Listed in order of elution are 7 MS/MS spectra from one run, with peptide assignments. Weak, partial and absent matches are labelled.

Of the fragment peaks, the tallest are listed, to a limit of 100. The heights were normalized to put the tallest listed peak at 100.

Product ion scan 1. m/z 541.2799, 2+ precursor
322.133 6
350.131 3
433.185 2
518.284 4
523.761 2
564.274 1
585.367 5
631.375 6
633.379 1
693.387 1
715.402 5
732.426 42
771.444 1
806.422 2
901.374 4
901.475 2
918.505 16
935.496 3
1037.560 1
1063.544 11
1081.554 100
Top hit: YWTLKNKE
Confidence in the match: good
Matched intensity: 36% | Bond coverage: 5 of 7
What each peak is:
518.284	y4
631.375	y5
732.426	y6
918.505	y7
564.274	b4
806.422	b6
715.402	y6-NH3
901.475	y7-NH3
433.185	b3-H2O

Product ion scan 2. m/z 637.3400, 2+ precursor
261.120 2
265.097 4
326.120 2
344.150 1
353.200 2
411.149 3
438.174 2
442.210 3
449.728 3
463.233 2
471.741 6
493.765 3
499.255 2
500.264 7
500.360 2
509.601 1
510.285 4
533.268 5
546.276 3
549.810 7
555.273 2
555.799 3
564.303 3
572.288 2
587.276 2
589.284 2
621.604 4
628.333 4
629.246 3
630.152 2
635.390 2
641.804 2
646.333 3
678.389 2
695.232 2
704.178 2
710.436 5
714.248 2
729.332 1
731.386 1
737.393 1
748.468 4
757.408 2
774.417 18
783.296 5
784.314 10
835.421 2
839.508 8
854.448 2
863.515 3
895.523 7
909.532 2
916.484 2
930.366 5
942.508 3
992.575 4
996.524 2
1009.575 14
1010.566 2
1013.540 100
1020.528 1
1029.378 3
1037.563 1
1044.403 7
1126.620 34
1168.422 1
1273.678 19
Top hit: TYNGKPIPAAIE
Confidence in the match: firm
Matched intensity: 58% | Bond coverage: 6 of 11
What each peak is:
500.264	y5
895.523	y9
1009.575	y10
774.417	b7
942.508	b9
1013.540	b10
1126.620	b11
546.276	b5-H2O
854.448	b8-NH3
996.524	b10-NH3
628.333	p-H2O 2+
1273.678	p
463.233	int YNGK

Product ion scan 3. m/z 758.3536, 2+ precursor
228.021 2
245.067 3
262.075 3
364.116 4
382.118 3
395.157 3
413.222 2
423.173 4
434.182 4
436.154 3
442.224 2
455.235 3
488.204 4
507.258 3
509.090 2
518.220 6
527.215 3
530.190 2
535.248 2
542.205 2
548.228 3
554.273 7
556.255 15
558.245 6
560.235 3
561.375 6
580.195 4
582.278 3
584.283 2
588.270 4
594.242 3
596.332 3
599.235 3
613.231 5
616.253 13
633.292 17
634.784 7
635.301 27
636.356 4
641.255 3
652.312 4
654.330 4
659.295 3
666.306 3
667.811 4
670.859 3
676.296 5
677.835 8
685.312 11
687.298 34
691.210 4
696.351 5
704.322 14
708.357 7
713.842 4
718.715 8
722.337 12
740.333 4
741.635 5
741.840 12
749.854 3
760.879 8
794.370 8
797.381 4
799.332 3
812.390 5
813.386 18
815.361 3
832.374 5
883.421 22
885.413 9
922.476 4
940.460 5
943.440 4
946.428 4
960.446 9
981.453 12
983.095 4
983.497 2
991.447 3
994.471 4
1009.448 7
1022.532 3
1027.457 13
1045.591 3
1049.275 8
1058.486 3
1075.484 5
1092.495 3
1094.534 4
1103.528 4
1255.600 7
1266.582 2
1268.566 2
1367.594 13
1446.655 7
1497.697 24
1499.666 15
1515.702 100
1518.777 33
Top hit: SYGNITSAKVMTDE
Confidence in the match: good
Matched intensity: 22% | Bond coverage: 4 of 13
What each peak is:
594.242	y5
722.337	y6
981.453	y9
1094.534	y10
535.248	b5
794.370	b8
704.322	y6-H2O
518.220	b5-NH3
507.258	a5
1515.702	p

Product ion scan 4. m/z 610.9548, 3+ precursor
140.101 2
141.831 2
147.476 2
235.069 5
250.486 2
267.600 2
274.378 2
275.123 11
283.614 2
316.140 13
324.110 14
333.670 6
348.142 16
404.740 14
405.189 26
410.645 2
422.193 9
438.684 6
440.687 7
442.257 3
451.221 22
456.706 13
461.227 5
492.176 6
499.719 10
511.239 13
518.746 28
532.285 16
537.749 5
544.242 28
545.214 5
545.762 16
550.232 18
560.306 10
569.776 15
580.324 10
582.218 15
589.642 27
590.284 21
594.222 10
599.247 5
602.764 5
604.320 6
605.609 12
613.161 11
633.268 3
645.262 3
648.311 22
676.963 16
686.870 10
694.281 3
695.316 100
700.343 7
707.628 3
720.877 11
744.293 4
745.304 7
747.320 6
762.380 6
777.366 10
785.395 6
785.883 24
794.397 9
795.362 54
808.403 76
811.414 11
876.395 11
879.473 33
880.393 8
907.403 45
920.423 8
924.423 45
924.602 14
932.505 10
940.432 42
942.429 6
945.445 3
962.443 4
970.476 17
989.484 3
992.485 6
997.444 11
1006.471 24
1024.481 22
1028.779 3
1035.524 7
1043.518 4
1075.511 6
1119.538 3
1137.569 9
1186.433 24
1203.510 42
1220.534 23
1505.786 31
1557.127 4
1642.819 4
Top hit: HIEAPM(ox)IVEPVHAENE
Confidence in the match: good
Matched intensity: 30% | Bond coverage: 8 of 15
What each peak is:
599.247	y5
795.362	y7
924.423	y8
451.221	b4
695.316	b6
808.403	b7
720.877	b13 2+
785.395	b14 2+
582.218	y5-NH3
777.366	y7-H2O
1119.538	y10-NH3
1505.786	b14-CH4SO
648.311	int PVHAEN

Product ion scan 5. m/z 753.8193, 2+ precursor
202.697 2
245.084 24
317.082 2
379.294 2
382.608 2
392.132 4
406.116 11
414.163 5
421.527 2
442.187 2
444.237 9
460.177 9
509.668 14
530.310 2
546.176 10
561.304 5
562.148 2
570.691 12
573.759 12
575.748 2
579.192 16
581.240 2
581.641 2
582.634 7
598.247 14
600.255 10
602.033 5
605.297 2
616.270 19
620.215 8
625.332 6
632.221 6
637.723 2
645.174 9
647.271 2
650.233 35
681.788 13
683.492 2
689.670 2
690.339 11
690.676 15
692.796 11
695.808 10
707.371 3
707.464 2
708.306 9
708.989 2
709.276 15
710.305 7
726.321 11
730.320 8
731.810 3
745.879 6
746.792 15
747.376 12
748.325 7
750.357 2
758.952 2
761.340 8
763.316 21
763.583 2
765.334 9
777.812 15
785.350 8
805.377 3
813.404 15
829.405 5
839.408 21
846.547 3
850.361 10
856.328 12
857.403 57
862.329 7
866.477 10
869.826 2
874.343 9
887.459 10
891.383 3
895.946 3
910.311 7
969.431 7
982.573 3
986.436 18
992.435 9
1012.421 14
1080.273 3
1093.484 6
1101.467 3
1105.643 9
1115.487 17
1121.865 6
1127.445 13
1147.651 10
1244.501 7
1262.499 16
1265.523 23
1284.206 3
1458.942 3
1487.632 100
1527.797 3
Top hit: SYYTTQIEEM(ox)PE
Confidence in the match: firm
Matched intensity: 28% | Bond coverage: 7 of 11
What each peak is:
650.233	y5
763.316	y6
891.383	y7
992.435	y8
1093.484	y9
414.163	b3
616.270	b5
857.403	b7
986.436	b8
1115.487	b9
632.221	y5-H2O
874.343	y7-NH3
598.247	b5-H2O
726.321	b6-H2O
839.408	b7-H2O
969.431	b8-NH3
1244.501	b10-H2O
829.405	a7

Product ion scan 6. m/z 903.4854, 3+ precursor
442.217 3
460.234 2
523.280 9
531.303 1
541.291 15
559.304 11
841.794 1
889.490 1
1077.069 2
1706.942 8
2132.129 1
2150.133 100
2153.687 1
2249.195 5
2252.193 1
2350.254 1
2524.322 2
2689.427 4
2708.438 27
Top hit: SVTATVPTSSAPAPISFAAVAAAAHRKE
Confidence in the match: tentative
What each peak is:
1706.942	y17
889.490	y18 2+
2150.133	y22
2249.195	y23
2350.254	y24
460.234	b5
559.304	b6
2132.129	y22-H2O
541.291	b6-H2O
2708.438	p

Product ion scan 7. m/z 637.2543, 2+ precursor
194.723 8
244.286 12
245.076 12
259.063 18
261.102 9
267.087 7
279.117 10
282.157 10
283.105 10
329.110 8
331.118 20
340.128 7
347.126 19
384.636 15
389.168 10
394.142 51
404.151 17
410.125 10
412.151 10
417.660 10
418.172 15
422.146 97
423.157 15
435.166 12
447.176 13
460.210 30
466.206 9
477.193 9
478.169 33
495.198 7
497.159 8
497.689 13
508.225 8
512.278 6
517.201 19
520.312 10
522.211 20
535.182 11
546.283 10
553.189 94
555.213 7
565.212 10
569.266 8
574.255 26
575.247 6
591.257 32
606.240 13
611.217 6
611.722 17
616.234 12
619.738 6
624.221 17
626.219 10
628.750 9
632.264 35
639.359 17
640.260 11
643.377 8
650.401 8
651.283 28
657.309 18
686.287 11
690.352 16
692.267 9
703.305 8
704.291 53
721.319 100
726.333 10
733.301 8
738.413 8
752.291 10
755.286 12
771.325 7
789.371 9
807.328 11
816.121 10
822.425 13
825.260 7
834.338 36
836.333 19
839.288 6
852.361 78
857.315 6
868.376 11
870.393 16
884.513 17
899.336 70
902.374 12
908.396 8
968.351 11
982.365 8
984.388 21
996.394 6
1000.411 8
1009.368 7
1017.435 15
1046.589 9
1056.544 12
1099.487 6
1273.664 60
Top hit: (ac)-TDYMAQM(ox)LNE
Confidence in the match: firm
Matched intensity: 31% | Bond coverage: 5 of 9
What each peak is:
721.319	y6
852.361	y7
553.189	b4
624.221	b5
752.291	b6
899.336	b7
245.076	y2-NH3
632.264	y5-H2O
703.305	y6-H2O
704.291	y6-NH3
834.338	y7-H2O
404.151	b3-H2O
535.182	b4-H2O
628.750	p-NH3 2+

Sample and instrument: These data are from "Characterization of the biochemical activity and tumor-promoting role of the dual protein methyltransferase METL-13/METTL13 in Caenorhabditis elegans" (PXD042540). Source species: Caenorhabditis elegans. The study tests whether the C. elegans METTL13 ortholog METL-13 methylates elongation factor EEF-1A at the N-terminal G2 and at K55, as the human enzyme does. EEF-1A was enriched from wild-type and metl-13(tm6870) mutant worm extracts, and its methylation was measured by LC-MS/MS. The peptides result from digestion with Glu-C.